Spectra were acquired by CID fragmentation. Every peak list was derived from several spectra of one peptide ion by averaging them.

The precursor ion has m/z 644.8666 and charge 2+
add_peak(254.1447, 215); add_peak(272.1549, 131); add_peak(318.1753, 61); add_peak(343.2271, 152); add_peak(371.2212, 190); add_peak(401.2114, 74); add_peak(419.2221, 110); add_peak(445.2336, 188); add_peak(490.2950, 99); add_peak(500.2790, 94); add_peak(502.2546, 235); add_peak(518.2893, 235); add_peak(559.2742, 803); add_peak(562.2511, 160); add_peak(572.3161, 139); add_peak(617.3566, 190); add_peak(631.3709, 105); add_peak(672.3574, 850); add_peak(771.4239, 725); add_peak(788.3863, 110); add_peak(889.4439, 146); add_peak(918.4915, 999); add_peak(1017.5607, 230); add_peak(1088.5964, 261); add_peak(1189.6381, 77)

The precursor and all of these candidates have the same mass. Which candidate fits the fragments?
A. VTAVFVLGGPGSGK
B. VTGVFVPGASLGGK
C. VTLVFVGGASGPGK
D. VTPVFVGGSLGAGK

A, which is VTAVFVLGGPGSGK. Matching the b and y ions to the spectrum gives 13 for A, 2 for B, 3 for C and 2 for D.

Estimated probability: 99%
Fragment annotation: 254.1447 is b(3)-H2O; 272.1549 is b(3); 318.1753 is int(AVF); 343.2271 is a(4); 371.2212 is b(4); 419.2221 is int(TAVF); 445.2336 is y(5); 490.2950 is a(5); 500.2790 is b(5)-H2O; 502.2546 is y(6); 518.2893 is b(5); 559.2742 is y(7); 617.3566 is b(6); 672.3574 is y(8); 771.4239 is y(9); 918.4915 is y(10); 1017.5607 is y(11); 1088.5964 is y(12); 1189.6381 is y(13)